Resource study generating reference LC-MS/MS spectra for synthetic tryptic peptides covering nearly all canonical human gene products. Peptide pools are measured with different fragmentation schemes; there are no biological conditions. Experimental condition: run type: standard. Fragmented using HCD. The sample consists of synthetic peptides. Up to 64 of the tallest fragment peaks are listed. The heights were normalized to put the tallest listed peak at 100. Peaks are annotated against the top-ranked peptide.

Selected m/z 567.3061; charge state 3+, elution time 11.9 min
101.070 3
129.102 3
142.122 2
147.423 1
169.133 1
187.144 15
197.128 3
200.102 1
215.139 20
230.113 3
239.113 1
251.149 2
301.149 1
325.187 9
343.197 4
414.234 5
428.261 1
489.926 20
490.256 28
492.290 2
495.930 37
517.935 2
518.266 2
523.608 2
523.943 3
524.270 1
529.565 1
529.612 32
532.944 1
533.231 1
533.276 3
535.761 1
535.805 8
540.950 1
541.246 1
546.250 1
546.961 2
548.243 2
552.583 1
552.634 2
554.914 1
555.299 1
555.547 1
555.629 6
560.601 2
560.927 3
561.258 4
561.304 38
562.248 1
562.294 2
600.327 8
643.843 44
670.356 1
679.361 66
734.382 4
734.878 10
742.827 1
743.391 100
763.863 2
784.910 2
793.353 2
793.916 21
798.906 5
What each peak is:
y7++: 428.261
y8++: 492.290
y9++: 535.805
y10++: 600.327
y11++: 643.843
y12++: 679.361
y13++: 743.391
y13+++: 495.930
y14++: 793.916
y14+++: 529.612
b2: 215.139
b3: 343.197
b4: 414.234
y12-H2O++: 670.356
y13-H2O++: 734.382
y13-NH3++: 734.878
y14-H2O++: 784.910
b2-H2O: 197.128
b3-H2O: 325.187
a2: 187.144
parent-H2O+++: 561.304
internal QA: 200.102
internal TQ: 230.113
internal TQA: 301.149
immonium Q: 101.070
Best match: LTQASESQTRTPKPR
Probability correct: 0.99
PTMs: none | Precursor error: -2.8 ppm | Explained intensity: 79% | Backbone bonds with an ion: 8 of 14 | Order not fixed by the main ion series: T9-R15